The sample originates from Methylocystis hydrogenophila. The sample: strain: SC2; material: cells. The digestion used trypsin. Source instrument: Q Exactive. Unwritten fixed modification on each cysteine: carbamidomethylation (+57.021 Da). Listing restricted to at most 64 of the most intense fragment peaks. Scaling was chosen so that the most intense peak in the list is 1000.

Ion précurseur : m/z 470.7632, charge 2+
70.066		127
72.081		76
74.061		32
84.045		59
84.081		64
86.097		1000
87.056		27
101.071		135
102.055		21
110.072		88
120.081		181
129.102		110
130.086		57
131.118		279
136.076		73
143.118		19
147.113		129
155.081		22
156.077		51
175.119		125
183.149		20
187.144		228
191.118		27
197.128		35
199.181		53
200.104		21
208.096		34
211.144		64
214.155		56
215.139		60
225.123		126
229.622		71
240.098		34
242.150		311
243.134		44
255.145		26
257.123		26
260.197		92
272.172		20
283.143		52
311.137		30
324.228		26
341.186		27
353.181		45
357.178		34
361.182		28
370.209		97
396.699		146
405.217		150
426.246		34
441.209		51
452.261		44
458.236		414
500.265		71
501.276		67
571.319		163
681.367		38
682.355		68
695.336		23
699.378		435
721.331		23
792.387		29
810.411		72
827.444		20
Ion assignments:
imm(P): 70.066
imm(E-H2O): 84.045
imm(L/I): 86.097
imm(Q): 101.071
imm(E): 102.055
internal-PG: 155.081
y1: 175.119
internal-LP-CO: 183.149
internal-LP: 211.144
a2: 214.155
b2-NH3: 225.123
y4++: 229.622
b2: 242.150
internal-QQ: 257.123
y6-H2O++: 341.186
b3-NH3: 353.181
y3: 361.182
b3: 370.209
y7-H2O++: 405.217
y4-NH3: 441.209
y4: 458.236
y5: 571.319
y6-H2O: 681.367
y6-NH3: 682.355
y6: 699.378
y7-NH3: 810.411
y7: 827.444
Likeliest peptide: LQQLPGER (99%)
Modified residues: none | Elemental formula: C40H69N13O13 | Mass error: -2.1 ppm | Share of listed intensity explained: 61% | Backbone bonds with an ion: 6 of 7 | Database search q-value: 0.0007 | Precursor neutral mass: 939.512 Da | Order taken from the database: G6-E7